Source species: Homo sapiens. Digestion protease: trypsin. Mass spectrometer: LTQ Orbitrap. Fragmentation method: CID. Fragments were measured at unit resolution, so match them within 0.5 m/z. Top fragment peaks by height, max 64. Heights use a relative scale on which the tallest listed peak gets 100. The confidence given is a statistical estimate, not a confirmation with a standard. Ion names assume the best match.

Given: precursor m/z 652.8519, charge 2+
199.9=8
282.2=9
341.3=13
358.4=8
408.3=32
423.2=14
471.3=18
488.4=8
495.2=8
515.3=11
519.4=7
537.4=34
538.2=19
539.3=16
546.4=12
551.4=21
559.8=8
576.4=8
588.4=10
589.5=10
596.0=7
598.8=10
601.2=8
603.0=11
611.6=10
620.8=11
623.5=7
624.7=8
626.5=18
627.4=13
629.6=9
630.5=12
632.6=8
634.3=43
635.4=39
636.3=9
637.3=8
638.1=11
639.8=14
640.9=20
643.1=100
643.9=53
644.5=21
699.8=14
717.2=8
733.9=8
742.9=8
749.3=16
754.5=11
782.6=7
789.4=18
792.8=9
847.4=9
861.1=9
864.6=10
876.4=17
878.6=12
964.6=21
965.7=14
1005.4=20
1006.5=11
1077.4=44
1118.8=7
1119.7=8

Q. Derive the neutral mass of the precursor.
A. By the relation M = (m/z − 1.00728) × 2, M is 1303.689 Da.

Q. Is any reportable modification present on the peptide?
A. Yes, oxidation on M10.

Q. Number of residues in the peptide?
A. Residue count: 11.

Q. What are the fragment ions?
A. 423.2 = y3, 551.4 = y4, 964.6 = y8, 1077.4 = y9, 596.0 = y10 2+, 341.3 = b3, 754.5 = b7, 495.2 = b5-H2O, 623.5 = b6-H2O, 864.6 = b8-H2O, 965.7 = y8 13C

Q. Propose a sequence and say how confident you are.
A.
1. NILTAQLQEM(ox)K - 99%